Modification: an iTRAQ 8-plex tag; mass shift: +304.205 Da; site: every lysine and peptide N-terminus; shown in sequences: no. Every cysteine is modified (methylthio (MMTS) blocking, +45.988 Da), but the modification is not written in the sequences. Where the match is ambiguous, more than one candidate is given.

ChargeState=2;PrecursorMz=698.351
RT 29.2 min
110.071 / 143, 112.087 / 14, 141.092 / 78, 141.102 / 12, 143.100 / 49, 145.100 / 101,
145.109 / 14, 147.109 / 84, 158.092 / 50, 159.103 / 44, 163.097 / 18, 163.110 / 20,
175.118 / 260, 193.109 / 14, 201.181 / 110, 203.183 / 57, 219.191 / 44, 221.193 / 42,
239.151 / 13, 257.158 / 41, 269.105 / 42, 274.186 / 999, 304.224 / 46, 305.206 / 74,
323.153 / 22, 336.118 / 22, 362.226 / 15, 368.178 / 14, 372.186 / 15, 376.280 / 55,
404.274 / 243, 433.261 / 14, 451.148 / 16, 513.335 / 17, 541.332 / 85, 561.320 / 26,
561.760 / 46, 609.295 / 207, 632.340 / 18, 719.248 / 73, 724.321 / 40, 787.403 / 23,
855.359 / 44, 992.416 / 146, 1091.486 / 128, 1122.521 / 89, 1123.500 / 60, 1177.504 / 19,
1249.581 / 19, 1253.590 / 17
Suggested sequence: VHMN[Deamidated]GYDVR (0.99)
Share of listed intensity explained: 67%
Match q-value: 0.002
Source protein: Cytohesin-3 (Cyth3, A0A0V1FR09)
Location: 126-134
Organism: Trichinella pseudospiralis
Order not shown by the fragments: G5-D7
Identified fragments:
175.118 y1
274.186 y2
609.295 y5
724.321 y6
855.359 y7
992.416 y8
404.274 b1
541.332 b2
787.403 b4
1122.521 b7
561.760 b7 2+
158.092 y1-NH3
257.158 y2-NH3
372.186 y3-NH3
376.280 a1
269.105 internal HM
336.118 internal N[Deamidated]GY
110.071 imm(H)
112.087 imm(R-NH3)

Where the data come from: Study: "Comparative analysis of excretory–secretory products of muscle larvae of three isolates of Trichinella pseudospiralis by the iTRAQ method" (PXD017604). The sample derives from Trichinella pseudospiralis. Digestion was done with trypsin. The mass spectrometer used for acquisition was Q Exactive.